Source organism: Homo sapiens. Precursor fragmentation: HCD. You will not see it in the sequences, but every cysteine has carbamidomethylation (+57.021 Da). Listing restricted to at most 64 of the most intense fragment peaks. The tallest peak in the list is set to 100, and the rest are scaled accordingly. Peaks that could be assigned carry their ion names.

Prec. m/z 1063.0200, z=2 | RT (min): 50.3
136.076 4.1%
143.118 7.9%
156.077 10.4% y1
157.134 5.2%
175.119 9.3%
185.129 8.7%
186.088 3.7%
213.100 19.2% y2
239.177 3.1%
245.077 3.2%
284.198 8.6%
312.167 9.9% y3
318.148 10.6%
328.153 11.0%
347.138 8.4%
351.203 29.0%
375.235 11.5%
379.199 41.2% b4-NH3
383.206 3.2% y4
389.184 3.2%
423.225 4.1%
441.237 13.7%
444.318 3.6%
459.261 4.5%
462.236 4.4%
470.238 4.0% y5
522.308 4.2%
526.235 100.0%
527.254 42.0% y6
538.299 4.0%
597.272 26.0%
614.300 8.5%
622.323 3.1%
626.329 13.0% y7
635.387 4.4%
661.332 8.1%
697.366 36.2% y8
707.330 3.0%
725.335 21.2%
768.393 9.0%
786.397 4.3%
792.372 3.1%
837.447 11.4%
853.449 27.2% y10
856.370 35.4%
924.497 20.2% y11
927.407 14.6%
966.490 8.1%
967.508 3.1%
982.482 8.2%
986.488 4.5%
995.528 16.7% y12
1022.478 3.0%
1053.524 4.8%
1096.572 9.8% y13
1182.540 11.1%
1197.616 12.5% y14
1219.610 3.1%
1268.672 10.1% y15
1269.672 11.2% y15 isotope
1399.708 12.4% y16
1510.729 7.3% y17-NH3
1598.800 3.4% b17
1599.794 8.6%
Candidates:
  QPGLMAQMATTAAGVAVGSAVGH, probability 90%
Mods: none; Error: -9.5 ppm; Bond coverage: 15 of 22